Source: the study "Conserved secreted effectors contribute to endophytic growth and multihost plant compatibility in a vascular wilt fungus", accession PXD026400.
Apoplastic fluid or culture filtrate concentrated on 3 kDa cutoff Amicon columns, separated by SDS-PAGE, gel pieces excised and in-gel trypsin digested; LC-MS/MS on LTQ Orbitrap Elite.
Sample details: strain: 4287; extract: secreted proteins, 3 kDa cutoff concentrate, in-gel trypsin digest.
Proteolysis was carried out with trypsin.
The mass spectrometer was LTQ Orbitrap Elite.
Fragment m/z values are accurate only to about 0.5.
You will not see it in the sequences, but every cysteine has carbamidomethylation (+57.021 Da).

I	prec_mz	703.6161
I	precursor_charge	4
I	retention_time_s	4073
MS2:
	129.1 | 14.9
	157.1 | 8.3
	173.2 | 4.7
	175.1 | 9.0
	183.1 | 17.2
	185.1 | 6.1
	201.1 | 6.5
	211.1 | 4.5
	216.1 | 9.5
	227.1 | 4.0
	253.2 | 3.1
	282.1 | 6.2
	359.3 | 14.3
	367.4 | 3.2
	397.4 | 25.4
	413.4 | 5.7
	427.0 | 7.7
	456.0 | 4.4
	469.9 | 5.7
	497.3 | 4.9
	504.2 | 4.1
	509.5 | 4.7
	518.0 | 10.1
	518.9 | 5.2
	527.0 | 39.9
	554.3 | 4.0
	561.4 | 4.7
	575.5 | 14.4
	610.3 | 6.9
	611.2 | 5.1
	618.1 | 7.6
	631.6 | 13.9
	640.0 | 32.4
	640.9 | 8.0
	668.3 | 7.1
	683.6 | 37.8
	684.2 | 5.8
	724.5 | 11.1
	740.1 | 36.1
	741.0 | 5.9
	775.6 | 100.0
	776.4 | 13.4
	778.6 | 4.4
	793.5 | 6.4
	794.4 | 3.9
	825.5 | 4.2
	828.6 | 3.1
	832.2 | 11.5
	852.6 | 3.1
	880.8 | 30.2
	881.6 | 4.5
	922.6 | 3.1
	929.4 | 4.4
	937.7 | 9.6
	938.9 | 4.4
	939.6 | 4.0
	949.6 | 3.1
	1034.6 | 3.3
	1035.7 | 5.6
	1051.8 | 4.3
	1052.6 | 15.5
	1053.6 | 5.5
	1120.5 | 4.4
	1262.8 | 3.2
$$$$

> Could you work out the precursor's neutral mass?
Evaluating 4 × (m/z − 1.00728) gives 2810.435 Da.

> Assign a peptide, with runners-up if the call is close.
1) ISKPFHDLNPIAISPESGDYRDLAR (confidence 0.99)

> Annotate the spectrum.
y1 at 175.1; y3 at 359.3; y6 at 793.5; y6++ at 397.4; y11++ at 640.0; y12++ at 683.6; y13++ at 740.1; y14++ at 775.6; y15++ at 832.2; y17++ at 937.7; y19++ at 1051.8; b2 at 201.1; b7 at 825.5; b7++ at 413.4; b8++ at 469.9; b10++ at 575.5; b11 at 1262.8; y1-H2O at 157.1; b2-H2O at 183.1; a2 at 173.2; b9++ or y9++ at 527.0; y16++ or b16++ at 880.8; y9 or b9 at 1052.6; y6 iso1 at 794.4

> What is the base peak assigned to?
Peak m/z 775.6 -> y14++: the last 14 residues (AISPESGDYRDLAR), charge 2+.